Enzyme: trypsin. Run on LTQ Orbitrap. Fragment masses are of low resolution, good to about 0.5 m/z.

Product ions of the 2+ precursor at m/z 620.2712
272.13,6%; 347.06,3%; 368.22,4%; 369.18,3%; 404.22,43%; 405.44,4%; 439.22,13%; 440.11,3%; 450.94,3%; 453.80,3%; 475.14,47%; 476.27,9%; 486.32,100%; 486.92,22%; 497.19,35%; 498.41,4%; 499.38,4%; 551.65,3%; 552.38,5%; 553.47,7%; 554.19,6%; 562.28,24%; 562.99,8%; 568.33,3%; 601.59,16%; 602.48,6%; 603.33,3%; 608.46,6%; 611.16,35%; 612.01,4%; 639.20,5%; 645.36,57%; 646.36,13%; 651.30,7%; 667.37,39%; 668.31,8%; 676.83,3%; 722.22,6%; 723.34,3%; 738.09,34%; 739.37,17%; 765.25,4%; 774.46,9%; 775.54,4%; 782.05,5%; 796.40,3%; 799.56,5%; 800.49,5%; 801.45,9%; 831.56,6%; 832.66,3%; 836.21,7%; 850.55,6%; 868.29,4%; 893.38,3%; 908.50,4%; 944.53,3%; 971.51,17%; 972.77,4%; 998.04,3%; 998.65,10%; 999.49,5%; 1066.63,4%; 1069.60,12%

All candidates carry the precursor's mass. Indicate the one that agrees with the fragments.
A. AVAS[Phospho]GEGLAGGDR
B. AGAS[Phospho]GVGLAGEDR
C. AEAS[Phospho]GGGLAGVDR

AVAS[Phospho]GEGLAGGDR (A). Matches (b and y ions) = 12 for A, 1 for B and 5 for C.

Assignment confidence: firm
Peaks accounted for: 486.32 -> y11-H3PO4++, 645.36 -> y7, 475.14 -> y5, 404.22 -> y4, 667.37 -> b8-H3PO4, 611.16 -> p-H2O++, 497.19 -> b6-H3PO4, 971.51 -> y11-H3PO4, 646.36 -> y7 13C, 1069.60 -> y11, 998.65 -> y10, 476.27 -> y5 13C, 774.46 -> y8, 668.31 -> b8-H3PO4 13C, 272.13 -> y2-H2O, 554.19 -> b7-H3PO4, 831.56 -> y9, 999.49 -> y10 13C, 368.22 -> b5-H3PO4, 765.25 -> b8, 775.54 -> y8 13C, 832.66 -> y9 13C, 347.06 -> y3, 893.38 -> b10